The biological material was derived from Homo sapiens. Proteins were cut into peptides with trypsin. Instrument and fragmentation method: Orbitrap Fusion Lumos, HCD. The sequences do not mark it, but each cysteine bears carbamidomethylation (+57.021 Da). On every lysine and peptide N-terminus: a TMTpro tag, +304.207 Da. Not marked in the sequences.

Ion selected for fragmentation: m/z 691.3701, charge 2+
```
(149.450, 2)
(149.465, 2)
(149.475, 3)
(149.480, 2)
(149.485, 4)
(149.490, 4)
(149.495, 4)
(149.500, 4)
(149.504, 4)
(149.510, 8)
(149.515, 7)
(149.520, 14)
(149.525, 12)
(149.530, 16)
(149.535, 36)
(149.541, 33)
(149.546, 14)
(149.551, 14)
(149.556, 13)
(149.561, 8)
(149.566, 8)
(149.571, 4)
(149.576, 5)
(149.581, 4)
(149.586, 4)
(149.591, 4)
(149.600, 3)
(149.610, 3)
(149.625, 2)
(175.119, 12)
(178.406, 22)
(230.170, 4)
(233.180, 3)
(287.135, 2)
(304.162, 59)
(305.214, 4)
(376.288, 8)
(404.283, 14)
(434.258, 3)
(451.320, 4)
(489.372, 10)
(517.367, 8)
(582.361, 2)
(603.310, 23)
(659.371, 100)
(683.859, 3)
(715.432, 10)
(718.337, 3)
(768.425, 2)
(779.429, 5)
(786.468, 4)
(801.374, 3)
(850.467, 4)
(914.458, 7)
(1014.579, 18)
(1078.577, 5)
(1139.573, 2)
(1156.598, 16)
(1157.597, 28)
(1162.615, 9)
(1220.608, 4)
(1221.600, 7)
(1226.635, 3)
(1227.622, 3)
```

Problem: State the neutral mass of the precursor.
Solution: 1380.726 Da, found by subtracting 1.00728 from the m/z and multiplying the difference by 2.

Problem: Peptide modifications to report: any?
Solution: Yes, it has oxidation on M3.

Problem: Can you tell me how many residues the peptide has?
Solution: The peptide is 9 residues long.

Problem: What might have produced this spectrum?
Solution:
1. VIM(ox)DALDER	99%

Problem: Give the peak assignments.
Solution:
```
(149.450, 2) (unassigned)
(149.465, 2) (unassigned)
(149.475, 3) (unassigned)
(149.480, 2) (unassigned)
(149.485, 4) (unassigned)
(149.490, 4) (unassigned)
(149.495, 4) (unassigned)
(149.500, 4) (unassigned)
(149.504, 4) (unassigned)
(149.510, 8) (unassigned)
(149.515, 7) (unassigned)
(149.520, 14) (unassigned)
(149.525, 12) (unassigned)
(149.530, 16) (unassigned)
(149.535, 36) (unassigned)
(149.541, 33) (unassigned)
(149.546, 14) (unassigned)
(149.551, 14) (unassigned)
(149.556, 13) (unassigned)
(149.561, 8) (unassigned)
(149.566, 8) (unassigned)
(149.571, 4) (unassigned)
(149.576, 5) (unassigned)
(149.581, 4) (unassigned)
(149.586, 4) (unassigned)
(149.591, 4) (unassigned)
(149.600, 3) (unassigned)
(149.610, 3) (unassigned)
(149.625, 2) (unassigned)
(175.119, 12) (y1)
(178.406, 22) (unassigned)
(230.170, 4) (unassigned)
(233.180, 3) (unassigned)
(287.135, 2) (y2-NH3)
(304.162, 59) (y2)
(305.214, 4) (cleaved tag)
(376.288, 8) (a1)
(404.283, 14) (b1)
(434.258, 3) (unassigned)
(451.320, 4) (unassigned)
(489.372, 10) (a2)
(517.367, 8) (b2)
(582.361, 2) (unassigned)
(603.310, 23) (y5)
(659.371, 100) (precursor-CH4SO++)
(683.859, 3) (unassigned)
(715.432, 10) (b4-CH4SO)
(718.337, 3) (y6)
(768.425, 2) (unassigned)
(779.429, 5) (b4)
(786.468, 4) (b5-CH4SO)
(801.374, 3) (y7-CH4SO)
(850.467, 4) (b5)
(914.458, 7) (y8-CH4SO)
(1014.579, 18) (b7-CH4SO)
(1078.577, 5) (b7)
(1139.573, 2) (unassigned)
(1156.598, 16) (unassigned)
(1157.597, 28) (unassigned)
(1162.615, 9) (unassigned)
(1220.608, 4) (unassigned)
(1221.600, 7) (unassigned)
(1226.635, 3) (unassigned)
(1227.622, 3) (unassigned)
```

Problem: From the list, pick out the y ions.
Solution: y1, y2, y5 and y6.

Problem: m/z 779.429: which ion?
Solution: Peak at m/z 779.429, assigned b4: the first 4 residues (VIMD), charge 1+.

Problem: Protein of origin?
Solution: Tripartite motif-containing protein 29 (TRIM29, Q14134), residues 345 to 353.

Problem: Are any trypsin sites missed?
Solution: No missed cleavages.